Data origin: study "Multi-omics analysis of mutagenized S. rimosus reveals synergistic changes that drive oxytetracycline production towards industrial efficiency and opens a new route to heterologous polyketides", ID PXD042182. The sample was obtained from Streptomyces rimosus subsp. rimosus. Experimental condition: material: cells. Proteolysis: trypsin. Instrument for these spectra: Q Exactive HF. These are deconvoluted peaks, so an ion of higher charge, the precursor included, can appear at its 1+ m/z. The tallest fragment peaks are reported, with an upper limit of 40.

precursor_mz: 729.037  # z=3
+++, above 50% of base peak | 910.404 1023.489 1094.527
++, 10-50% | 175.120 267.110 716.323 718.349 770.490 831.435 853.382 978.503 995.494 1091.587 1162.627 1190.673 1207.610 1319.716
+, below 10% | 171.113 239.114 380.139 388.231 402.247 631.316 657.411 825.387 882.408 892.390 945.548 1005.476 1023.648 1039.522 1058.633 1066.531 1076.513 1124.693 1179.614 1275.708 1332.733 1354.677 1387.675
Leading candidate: RDETVDHGLALFLSNDNLR
P(correct): 99%
PTMs: none | Calculated mass: 2184.0923 Da | Share of listed intensity explained: 83% | Bonds covered: 11 of 18 | Protein: Aspartate-semialdehyde dehydrogenase (asd2, A0ABY3Z7M0) | Residues: 305-323 | Observed mass: 2184.089 Da | Order not fixed by the main ion series: R1-D6, N15-D16, N17-L18
Annotated peaks: 175.12 y1 | 402.25 y3 | 631.32 y5 | 718.35 y6 | 831.44 y7 | 978.50 y8 | 1091.59 y9 | 1162.63 y10 | 1275.71 y11 | 1332.73 y12 | 716.32 b6 | 853.38 b7 | 910.40 b8 | 1023.49 b9 | 1094.53 b10 | 1207.61 b11 | 1354.68 b12 | 892.39 b8-H2O | 1005.48 b9-H2O | 1076.51 b10-H2O | 825.39 a7 | 882.41 a8 | 995.49 a9 | 1066.53 a10 | 1179.61 a11 | 171.11 internal-GL